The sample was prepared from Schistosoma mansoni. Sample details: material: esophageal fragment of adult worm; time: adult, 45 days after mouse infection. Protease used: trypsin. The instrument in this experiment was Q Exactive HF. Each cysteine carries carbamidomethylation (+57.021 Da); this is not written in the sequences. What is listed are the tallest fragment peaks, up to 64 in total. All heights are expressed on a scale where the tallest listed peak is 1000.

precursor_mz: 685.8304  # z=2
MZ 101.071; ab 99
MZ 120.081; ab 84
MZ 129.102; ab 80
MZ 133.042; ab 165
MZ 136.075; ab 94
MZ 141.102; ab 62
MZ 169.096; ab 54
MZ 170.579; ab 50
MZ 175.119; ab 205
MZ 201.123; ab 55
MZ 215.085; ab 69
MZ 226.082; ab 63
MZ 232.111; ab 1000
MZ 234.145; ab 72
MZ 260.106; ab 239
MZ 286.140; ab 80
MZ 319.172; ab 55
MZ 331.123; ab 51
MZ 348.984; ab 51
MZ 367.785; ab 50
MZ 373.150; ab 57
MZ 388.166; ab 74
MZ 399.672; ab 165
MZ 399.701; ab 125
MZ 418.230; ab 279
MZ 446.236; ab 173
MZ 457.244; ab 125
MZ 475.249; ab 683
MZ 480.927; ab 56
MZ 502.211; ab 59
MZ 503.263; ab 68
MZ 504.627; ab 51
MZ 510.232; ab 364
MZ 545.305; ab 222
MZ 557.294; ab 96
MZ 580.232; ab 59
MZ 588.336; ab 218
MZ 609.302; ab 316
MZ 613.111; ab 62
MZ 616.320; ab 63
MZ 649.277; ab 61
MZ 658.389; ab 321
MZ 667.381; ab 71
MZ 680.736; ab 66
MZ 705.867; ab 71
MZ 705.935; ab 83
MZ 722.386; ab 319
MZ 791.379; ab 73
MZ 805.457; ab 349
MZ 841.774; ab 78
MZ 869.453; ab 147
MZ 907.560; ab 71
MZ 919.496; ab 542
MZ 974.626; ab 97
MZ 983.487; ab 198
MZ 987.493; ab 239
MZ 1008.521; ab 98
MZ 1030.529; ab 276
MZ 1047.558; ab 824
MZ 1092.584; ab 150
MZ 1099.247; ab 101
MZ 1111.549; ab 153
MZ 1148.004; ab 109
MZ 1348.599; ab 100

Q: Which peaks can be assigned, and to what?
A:
175.119,y1+ +R
510.232,y4+ +TM[+15.9949]S
609.302,y5+ +V
722.386,y6+ +L
869.453,y7+ +F
983.487,y8+ +N
1111.549,y9+ +Q
260.106,b2+ +CV
388.166,b3+ +Q
502.211,b4+ +N
649.277,b5+ +F
446.236,y4-CH4SO+
545.305,y5-CH4SO+
658.389,y6-CH4SO+
805.457,y7-CH4SO+
919.496,y8-CH4SO+
1047.558,y9-CH4SO+
133.042,a1+
232.111,a2+
503.263,internal QNFL
101.071,immonium Q
120.081,immonium F

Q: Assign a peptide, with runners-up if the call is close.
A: CVQNFLVTM[+15.9949]SR (confidence 99%)

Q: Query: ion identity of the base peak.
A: m/z 232.111 represents a2+, namely the first 2 residues (CV), charge 1+, minus CO.

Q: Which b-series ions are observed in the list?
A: b2, b3, b4 and b5.

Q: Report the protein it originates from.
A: MICOS complex subunit MIC19 (A0A3Q0KFK5), residues 141 to 151.